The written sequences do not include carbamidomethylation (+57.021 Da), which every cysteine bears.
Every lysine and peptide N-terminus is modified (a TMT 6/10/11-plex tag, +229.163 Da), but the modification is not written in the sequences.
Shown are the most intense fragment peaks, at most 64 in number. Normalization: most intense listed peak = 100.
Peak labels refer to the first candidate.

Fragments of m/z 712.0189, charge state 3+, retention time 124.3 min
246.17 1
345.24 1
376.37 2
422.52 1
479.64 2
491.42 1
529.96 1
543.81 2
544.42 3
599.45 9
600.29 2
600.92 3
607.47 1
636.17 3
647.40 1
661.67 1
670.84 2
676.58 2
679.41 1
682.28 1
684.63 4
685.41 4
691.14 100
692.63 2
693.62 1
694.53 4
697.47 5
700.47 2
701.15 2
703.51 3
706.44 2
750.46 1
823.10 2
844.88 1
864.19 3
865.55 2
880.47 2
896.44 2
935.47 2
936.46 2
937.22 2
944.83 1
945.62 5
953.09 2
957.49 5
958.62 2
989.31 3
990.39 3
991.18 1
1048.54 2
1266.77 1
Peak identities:
- y7, 864.19
- y8, 935.47
- y15^2, 896.44
- b6, 957.49
- b7^2, 543.81
- b9^2, 636.17
- b12^2, 823.10
- b6 isotope, 958.62
Call: LTYVHNELANMEEDAR
Probability correct: 99%
Mods: only the fixed ones
Calculated mass: 2133.0364 Da
Precursor mass error: -0.7 ppm
Share of listed intensity explained: 10%
Bond coverage: 6 of 15
Protein: Dipeptidyl peptidase 8 (DPP8, Q6V1X1)
Position in protein: 249-264
Neutral mass: 2133.035 Da
Stretches of unproven order: T2-N6, N10-E12, E13-R16

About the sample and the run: The sample is from Homo sapiens. Recorded for this sample: run type: fraction series; strain: Jurkat; material: cells; health: T-cell acute lymphoblastic leukemia cell line; time: 4 hours; tmt channels: vehicle (DMSO) x3, ALV1 1 µM, ALV2 1 µM; fraction: 19. Digest: trypsin. Setup: Orbitrap Fusion Lumos, CID. Expect fragment mass errors of up to 0.5 m/z.